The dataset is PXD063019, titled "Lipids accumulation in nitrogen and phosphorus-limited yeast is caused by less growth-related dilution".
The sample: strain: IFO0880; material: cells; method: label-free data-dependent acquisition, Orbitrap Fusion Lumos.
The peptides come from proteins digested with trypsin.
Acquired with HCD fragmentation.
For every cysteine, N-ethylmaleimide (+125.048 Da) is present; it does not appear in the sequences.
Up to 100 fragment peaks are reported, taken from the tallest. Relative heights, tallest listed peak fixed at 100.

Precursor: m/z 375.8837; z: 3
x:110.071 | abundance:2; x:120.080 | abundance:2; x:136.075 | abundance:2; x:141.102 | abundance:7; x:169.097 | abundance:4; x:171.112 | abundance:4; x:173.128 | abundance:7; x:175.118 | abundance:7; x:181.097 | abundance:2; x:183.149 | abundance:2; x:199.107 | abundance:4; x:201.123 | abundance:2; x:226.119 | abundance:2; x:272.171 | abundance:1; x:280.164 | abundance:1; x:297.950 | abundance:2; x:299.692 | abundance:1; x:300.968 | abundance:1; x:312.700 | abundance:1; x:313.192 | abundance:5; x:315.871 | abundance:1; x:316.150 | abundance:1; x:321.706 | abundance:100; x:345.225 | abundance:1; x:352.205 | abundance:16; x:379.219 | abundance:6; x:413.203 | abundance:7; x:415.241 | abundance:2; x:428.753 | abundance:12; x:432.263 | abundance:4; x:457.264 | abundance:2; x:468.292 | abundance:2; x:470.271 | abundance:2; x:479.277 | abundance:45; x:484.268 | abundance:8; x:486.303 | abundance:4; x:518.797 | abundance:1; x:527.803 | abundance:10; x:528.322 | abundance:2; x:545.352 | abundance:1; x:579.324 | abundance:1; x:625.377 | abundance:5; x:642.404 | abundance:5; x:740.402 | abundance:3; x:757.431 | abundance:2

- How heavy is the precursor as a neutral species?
  The m/z less the proton mass (1.00728), all multiplied by 3, is 1124.629 Da.

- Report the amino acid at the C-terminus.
  R (arginine).

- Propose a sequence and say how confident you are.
  APTVDPLTRR, 0.99

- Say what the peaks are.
  175.118	y1+
432.263	y3+
545.352	y4+
642.404	y5+
321.706	y5++
757.431	y6+
379.219	y6++
428.753	y7++
479.277	y8++
527.803	y9++
352.205	y9+++
169.097	b2+
415.241	y3-NH3+
528.322	y4-NH3+
625.377	y5-NH3+
312.700	y5-H2O++
313.192	y5-NH3++
740.402	y6-NH3+
470.271	y8-H2O++
518.797	y9-H2O++
141.102	a2+
171.112	internal-PT-CO
173.128	internal-TV-CO
181.097	internal-PT-H2O
199.107	internal-PT
201.123	internal-TV
316.150	internal-TVD
413.203	internal-PTVD
468.292	internal-PLTR